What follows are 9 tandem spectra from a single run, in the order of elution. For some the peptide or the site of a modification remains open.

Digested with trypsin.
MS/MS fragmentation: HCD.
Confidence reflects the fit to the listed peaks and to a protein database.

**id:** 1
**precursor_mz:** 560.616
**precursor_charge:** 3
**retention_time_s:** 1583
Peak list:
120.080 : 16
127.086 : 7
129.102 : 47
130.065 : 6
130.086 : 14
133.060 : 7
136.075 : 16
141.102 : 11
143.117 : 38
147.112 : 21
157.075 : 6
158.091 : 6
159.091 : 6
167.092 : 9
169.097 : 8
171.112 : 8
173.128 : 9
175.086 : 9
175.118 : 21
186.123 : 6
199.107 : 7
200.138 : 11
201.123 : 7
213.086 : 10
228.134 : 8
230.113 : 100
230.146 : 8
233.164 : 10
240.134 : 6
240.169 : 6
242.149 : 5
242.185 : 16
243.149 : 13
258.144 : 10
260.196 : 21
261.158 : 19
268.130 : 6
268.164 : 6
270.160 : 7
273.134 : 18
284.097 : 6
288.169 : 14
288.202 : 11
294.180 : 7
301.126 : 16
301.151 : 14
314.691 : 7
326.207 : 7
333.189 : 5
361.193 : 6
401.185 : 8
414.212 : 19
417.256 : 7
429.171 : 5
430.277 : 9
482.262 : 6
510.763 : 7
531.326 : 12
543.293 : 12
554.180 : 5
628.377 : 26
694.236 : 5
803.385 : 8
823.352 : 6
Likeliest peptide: (+57.02)-VIGHDEDASAPTGVVR (25%); or VIGH(+57.02)DEDASAPTGVVR (5%); or something else (70%)
Precursor neutral mass: 1678.826 Da
Identified fragments, taking the likeliest candidate: y1 (175.118), y4 (430.277), y5 (531.326), y6 (628.377), y6++ (314.691), b7 (823.352), y1-NH3 (158.091), a1 (129.102), a2 (242.185)

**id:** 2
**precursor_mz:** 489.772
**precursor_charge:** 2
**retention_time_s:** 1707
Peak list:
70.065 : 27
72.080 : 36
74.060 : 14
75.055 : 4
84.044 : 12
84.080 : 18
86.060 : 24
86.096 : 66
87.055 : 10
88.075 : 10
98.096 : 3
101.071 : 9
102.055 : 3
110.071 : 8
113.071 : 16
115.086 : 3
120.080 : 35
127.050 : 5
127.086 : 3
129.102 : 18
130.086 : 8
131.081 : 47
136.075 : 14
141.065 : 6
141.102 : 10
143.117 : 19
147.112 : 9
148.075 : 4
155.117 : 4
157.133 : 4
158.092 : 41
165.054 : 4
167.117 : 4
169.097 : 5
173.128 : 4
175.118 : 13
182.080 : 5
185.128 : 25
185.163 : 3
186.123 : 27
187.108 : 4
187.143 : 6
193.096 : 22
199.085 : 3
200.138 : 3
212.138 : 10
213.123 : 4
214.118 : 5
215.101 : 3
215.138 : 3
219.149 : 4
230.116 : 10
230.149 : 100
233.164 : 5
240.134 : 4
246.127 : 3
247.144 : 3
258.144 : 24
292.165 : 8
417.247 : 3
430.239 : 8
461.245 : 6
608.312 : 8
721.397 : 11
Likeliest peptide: (+57.02)-TVIFTQGR (25%); or KEIFSAQR (15%); or something else (60%)
Precursor neutral mass: 977.529 Da
Identified fragments, taking the likeliest candidate: y1 (175.118), y4 (461.245), y5 (608.312), y6 (721.397), b2 (258.144), y1-NH3 (158.092), b2-H2O (240.134), a1 (131.081), a2 (230.149), V immonium (72.080), T immonium (74.060), Q-NH3 immonium (84.044), L/I immonium (86.096), Q immonium (101.071), F immonium (120.080)

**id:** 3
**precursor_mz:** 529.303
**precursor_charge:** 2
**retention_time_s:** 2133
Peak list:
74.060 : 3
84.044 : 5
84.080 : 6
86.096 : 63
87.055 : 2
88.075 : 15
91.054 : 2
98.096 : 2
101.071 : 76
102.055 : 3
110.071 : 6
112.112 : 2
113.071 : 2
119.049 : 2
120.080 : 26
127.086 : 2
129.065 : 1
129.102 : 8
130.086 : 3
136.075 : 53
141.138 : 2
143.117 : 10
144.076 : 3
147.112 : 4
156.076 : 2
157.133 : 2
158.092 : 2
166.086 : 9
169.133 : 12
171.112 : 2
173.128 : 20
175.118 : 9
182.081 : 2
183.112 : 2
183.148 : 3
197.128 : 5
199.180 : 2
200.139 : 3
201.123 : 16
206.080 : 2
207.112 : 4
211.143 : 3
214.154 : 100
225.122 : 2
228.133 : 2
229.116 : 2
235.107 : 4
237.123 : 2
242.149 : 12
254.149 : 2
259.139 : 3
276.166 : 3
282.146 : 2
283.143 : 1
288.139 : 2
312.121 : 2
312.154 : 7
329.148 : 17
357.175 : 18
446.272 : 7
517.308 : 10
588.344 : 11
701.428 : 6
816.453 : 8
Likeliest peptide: (+57.02)-ALDLAAGITR (90%)
Modified residues: carbamidomethylation on the N-terminus
Monoisotopic mass: 1056.5928 Da
Bonds covered: 8 of 9
Precursor neutral mass: 1056.591 Da
Identified fragments: y1 (175.118), y2 (276.166), y4 (446.272), y5 (517.308), y6 (588.344), y7 (701.428), y8 (816.453), b1 (129.065), b2 (242.149), b3 (357.175), y1-NH3 (158.092), y2-NH3 (259.139), a1 (101.071), a2 (214.154), internal GI-CO (143.117), internal GI (171.112), internal LD-CO (201.123), internal LD (229.116), T immonium (74.060), L/I immonium (86.096)

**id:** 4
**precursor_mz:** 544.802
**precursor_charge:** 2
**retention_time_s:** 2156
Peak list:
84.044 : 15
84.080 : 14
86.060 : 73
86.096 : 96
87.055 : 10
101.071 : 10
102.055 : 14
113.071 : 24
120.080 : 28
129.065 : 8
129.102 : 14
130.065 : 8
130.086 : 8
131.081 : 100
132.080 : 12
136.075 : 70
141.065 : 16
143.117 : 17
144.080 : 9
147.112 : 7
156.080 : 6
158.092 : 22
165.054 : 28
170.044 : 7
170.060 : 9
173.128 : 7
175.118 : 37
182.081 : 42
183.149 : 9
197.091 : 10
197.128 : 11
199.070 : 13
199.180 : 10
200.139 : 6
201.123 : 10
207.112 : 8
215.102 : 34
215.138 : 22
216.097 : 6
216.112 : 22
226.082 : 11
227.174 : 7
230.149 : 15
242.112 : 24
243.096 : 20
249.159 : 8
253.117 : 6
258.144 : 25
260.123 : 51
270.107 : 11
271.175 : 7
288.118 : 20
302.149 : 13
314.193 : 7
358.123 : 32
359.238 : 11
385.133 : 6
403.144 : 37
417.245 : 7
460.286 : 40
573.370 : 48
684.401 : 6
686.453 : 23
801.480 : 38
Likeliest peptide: (+57.02)-TEDIITAIR (65%); or TE(+57.02)DIITAIR (5%); or something else (30%)
Precursor neutral mass: 1087.589 Da
Identified fragments, taking the likeliest candidate: y1 (175.118), y3 (359.238), y4 (460.286), y5 (573.370), y6 (686.453), y7 (801.480), b2 (288.118), b3 (403.144), y1-NH3 (158.092), y2-NH3 (271.175), b2-H2O (270.107), b3-H2O (385.133), a1 (131.081), a2 (260.123), internal IT-H2O (197.128), internal II-CO (199.180), internal IT (215.138), internal II (227.174), E-H2O immonium (84.044), L/I immonium (86.096), E immonium (102.055)

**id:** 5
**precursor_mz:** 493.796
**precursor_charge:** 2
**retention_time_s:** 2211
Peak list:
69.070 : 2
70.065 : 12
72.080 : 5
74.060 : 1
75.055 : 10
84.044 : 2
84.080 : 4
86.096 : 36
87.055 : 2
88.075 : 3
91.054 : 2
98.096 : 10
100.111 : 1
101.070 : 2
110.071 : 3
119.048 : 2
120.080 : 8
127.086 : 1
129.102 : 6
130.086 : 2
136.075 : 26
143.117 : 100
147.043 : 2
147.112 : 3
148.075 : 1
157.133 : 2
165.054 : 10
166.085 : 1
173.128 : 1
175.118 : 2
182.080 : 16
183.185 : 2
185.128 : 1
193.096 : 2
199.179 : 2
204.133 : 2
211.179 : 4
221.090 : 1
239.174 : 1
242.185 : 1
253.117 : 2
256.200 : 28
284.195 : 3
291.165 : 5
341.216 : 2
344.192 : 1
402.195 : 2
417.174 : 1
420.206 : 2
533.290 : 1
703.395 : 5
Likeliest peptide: (+57.02)-ILGLIESGK (75%); or something else (25%)
Precursor neutral mass: 985.577 Da
Identified fragments: y1 (147.112), y2 (204.133), y3 (291.165), y4 (420.206), y5 (533.290), y7 (703.395), b2 (284.195), b3 (341.216), y1-H2O (129.102), y1-NH3 (130.086), y4-H2O (402.195), a1 (143.117), a2 (256.200), E-H2O immonium (84.044), K-NH3 immonium (84.080), L/I immonium (86.096)

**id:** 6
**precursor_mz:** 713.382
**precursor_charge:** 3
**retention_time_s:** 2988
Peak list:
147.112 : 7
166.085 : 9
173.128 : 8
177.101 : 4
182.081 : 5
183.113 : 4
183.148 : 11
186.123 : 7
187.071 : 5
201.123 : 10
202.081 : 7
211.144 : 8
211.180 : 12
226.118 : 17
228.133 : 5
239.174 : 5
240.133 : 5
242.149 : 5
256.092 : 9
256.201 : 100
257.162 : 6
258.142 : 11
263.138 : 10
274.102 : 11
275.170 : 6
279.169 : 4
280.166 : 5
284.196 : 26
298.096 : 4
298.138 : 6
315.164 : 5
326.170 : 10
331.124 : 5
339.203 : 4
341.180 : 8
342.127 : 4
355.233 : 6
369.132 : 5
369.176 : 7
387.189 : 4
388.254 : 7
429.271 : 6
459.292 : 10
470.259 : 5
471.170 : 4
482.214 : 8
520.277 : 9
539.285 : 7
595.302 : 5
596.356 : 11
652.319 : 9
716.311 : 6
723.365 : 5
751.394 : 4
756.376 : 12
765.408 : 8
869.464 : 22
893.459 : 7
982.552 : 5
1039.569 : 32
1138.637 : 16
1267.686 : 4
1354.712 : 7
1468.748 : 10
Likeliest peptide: (+57.02)-ILADSINSEVGILC(+57.02)HALQK (70%); or something else (30%)
Precursor neutral mass: 2137.124 Da
Identified fragments: y1 (147.112), y2 (275.170), y3 (388.254), y4 (459.292), y5 (596.356), y6 (756.376), y7 (869.464), y8 (982.552), y9 (1039.569), y10 (1138.637), y11 (1267.686), y12 (1354.712), y13 (1468.748), y16+++ (595.302), b2 (284.196), b3 (355.233), b4 (470.259), y2-H2O (257.162), y2-NH3 (258.142), b5-H2O (539.285), a2 (256.201), internal SI-CO (173.128), internal SI-H2O (183.113), internal AD (187.071), internal SI (201.123), internal NS (202.081), internal IN (228.133), internal LQ (242.149), internal ADS-H2O (256.092), internal ADS (274.102), internal C(+57.02)H (298.096), internal SIN (315.164), internal NSE (331.124), internal C(+57.02)HA (369.132), internal LADS (387.189), internal LC(+57.02)HA (482.214)

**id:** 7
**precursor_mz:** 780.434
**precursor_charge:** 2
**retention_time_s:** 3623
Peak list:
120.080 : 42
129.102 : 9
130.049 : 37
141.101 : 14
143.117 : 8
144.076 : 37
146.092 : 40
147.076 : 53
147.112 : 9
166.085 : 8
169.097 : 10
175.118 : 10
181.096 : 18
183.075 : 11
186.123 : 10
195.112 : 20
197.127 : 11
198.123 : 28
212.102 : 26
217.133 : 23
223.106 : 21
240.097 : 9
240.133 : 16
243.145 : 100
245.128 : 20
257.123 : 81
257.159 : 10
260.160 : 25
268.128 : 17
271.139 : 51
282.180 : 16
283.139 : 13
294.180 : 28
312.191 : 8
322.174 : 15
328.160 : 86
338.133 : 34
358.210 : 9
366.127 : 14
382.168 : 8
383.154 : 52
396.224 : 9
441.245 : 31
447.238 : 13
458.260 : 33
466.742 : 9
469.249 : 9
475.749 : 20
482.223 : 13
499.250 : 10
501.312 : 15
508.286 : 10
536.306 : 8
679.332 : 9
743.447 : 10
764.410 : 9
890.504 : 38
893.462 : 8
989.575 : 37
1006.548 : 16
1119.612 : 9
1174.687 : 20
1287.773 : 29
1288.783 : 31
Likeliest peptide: (+57.02)-AQALLLEVEEIFK (70%); or something else (30%)
Precursor neutral mass: 1558.853 Da
Identified fragments: y1 (147.112), y2 (294.180), y4 (536.306), y6 (764.410), y7 (893.462), y7++ (447.238), y8 (1006.548), y9 (1119.612), b2 (257.123), b3 (328.160), b4 (441.245), y1-H2O (129.102), b2-NH3 (240.097), F immonium (120.080)

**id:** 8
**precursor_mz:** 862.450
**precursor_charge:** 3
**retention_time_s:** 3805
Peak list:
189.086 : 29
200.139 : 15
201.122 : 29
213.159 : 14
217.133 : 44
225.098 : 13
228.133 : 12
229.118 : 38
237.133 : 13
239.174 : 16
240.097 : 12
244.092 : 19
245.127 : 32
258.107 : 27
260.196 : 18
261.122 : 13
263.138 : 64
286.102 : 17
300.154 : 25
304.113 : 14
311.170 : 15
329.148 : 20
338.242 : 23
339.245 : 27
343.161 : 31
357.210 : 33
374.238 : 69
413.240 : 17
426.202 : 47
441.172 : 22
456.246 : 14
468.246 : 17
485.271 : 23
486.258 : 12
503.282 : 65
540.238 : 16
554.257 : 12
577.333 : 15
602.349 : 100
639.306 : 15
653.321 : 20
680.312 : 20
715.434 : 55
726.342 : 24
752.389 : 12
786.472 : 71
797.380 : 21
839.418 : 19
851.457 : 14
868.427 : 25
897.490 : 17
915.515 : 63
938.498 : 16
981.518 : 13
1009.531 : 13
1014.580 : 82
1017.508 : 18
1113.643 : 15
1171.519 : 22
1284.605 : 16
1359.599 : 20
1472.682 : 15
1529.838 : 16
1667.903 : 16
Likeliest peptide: STSTDAASVVHSTDLVVEAIVENLK (99%)
Modified residues: none
Monoisotopic mass: 2584.3232 Da
Bonds covered: 12 of 24
Precursor neutral mass: 2584.328 Da
Peptide ends: one end was not made by the enzyme
Identified fragments: y2 (260.196), y3 (374.238), y4 (503.282), y5 (602.349), y6 (715.434), y7 (786.472), y8 (915.515), y9 (1014.580), y10 (1113.643), y14 (1529.838), b2 (189.086), b14 (1359.599), b15 (1472.682), y3-NH3 (357.210), y4-H2O (485.271), y4-NH3 (486.258), b3-H2O (258.107), internal NL-CO (200.139), internal DL-CO (201.122), internal LV (213.159), internal HS (225.098), internal NL (228.133), internal DL (229.118), internal VH (237.133), internal EN (244.092), internal STD-H2O (286.102), internal VEA (300.154), internal STD (304.113), internal VEN (343.161), internal VEAI (413.240), internal HSTD (441.172), internal IVEN (456.246)

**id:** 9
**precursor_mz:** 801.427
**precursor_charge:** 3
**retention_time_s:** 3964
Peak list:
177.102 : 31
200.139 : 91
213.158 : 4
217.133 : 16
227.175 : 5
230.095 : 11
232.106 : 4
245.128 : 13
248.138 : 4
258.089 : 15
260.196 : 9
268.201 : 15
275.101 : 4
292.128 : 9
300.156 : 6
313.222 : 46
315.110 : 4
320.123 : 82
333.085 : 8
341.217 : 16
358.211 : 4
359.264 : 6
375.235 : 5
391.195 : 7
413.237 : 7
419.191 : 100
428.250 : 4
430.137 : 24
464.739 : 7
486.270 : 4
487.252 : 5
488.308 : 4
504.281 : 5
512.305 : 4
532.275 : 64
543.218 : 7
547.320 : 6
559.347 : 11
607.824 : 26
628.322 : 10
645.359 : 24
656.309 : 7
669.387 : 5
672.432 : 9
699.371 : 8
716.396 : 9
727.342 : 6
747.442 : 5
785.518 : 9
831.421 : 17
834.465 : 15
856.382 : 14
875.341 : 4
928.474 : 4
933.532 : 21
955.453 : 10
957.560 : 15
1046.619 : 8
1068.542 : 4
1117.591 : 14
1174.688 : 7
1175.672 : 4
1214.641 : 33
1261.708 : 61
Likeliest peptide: (+57.02)-FDVILADPFIPC(+57.02)GDLLAEVLK (75%); or something else (25%)
Precursor neutral mass: 2401.259 Da
Identified fragments: y2 (260.196), y3 (359.264), y4 (488.308), y5 (559.347), y6 (672.432), y7 (785.518), y9 (957.560), y10 (1117.591), y11 (1214.641), y11++ (607.824), b2 (320.123), b3 (419.191), b4 (532.275), b5 (645.359), b6 (716.396), b7 (831.421), b8 (928.474), a1 (177.102), a2 (292.128), a3 (391.195), a4 (504.281), internal VI (213.158), internal PF-CO (217.133), internal IL (227.175), internal PC(+57.02)-CO (230.095), internal PF (245.128), internal PC(+57.02) (258.089), internal LAD (300.156), internal PC(+57.02)G (315.110), internal C(+57.02)GD (333.085), internal PFI (358.211), internal ILAD (413.237), internal PC(+57.02)GD (430.137), internal PC(+57.02)GDL (543.218), internal PC(+57.02)GDLL (656.309)